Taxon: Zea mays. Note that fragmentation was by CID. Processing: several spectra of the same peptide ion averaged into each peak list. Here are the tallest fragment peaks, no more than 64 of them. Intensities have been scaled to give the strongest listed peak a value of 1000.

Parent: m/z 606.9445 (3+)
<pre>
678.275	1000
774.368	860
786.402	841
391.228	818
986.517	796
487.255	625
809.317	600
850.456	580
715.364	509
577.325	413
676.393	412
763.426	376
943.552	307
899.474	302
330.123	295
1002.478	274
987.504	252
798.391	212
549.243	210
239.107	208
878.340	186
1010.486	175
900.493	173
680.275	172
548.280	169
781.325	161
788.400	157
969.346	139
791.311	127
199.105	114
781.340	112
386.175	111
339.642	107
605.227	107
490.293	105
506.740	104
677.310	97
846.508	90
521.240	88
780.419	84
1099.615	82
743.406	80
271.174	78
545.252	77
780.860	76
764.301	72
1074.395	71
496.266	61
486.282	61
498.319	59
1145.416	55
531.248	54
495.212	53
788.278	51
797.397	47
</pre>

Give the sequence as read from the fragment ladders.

Neutral precursor mass: 1817.812 Da, from m/z 606.9445 at charge 3+.

y-ion series, C-terminus onward, starting at 19.018 (water plus a proton):
y 391.228: +372.210 = residues not identified by this step
y 490.293: +99.065 = V
y 577.325: +87.032 = S
y 676.393: +99.068 = V
y 763.426: +87.033 = S
y 850.456: +87.030 = S
y 1010.486: +160.030 = a gap consistent with C + G
Beyond the last y ion, up to the whole peptide (MH+): 808.33 = residues not identified by this step

The b series is read from the N-terminus and starts from a proton (1.007):
b2 239.107: +238.100 = a gap consistent with H + T
b3 386.175: +147.068 = F
b4 549.243: +163.068 = Y
b5 678.275: +129.032 = E
b6 809.317: +131.042 = M
b 969.346: +160.029 = a gap consistent with C + G

Together the steps give <238.100>FYEM<160.029>SSVSV<372.210>, with each open stretch written as its mass.

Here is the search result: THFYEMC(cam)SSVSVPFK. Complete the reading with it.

Gap 238.100 -> TH (238.107)
Gap 160.029 -> C(cam) (160.031)
Gap 372.210 -> PFK (372.216)
The peptide's calculated mass is 1817.812 Da.

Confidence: 0.99
Assigned peaks: b2 = 239.107, b5(2+) = 339.642, b3 = 386.175, y3 = 391.228, y4 = 490.293, a4 = 521.240, b4 = 549.243, y5 = 577.325, y6 = 676.393, b5 = 678.275, y7 = 763.426, a6 = 781.325, b6-H2O = 791.311, b6 = 809.317, y8 = 850.456, b7 = 969.346, y9 = 1010.486